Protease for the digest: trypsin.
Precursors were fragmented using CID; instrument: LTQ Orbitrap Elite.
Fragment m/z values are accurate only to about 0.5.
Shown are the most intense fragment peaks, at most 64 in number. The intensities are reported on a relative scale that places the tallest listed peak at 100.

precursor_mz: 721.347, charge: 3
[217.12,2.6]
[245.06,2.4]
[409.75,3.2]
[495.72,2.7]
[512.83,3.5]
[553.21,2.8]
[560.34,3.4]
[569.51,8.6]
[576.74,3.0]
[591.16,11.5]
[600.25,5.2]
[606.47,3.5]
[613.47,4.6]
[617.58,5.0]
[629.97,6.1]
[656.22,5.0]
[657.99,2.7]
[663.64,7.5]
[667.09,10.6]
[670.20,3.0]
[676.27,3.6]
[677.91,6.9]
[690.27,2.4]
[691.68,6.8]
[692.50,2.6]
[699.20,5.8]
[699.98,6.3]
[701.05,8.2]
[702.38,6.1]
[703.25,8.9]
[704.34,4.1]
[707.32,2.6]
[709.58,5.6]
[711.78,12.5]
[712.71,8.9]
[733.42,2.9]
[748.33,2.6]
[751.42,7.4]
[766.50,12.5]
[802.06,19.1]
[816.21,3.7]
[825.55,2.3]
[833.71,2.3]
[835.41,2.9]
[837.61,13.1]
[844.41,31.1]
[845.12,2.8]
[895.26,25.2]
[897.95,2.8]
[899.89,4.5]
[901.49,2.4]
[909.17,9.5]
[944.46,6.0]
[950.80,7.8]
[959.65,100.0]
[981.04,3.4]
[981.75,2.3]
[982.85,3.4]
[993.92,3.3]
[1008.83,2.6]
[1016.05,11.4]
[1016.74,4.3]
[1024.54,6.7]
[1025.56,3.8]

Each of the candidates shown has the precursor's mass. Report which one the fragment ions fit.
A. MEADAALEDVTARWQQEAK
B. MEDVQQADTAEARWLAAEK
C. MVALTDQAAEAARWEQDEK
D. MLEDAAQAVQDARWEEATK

Answer: D, MLEDAAQAVQDARWEEATK.

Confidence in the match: 99%
Fragment assignments: 217.12 is a2, 245.06 is b2, 591.16 is y16-H2O³⁺, 667.09 is y11²⁺, 702.38 is y12²⁺, 766.50 is y13²⁺, 802.06 is y14²⁺, 837.61 is y15²⁺, 895.26 is y16²⁺, 959.65 is y17²⁺, 1016.05 is y18²⁺